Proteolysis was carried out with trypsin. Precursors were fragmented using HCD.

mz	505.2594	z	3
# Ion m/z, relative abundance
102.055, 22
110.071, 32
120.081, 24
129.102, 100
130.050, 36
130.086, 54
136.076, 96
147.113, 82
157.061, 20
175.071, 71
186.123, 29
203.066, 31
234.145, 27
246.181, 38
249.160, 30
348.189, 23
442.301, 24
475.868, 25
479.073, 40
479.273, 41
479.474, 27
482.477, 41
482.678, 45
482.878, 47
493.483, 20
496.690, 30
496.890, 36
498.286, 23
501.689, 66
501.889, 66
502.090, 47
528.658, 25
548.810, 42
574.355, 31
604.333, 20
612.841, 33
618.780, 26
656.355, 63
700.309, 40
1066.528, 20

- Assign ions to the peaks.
  y1: 147.113
y2: 246.181
y4: 442.301
y8++: 498.286
y9++: 548.810
y10++: 612.841
y11++: 656.355
b2: 203.066
y1-H2O: 129.102
y1-NH3: 130.086
a2: 175.071
imm. F: 120.081
imm. Y: 136.076

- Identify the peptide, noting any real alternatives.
  DSSQTSRFYPVVK
Chance of being right: 0.99

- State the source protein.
  La-related protein 1 (LARP1, Q6PKG0), residues 793 to 805.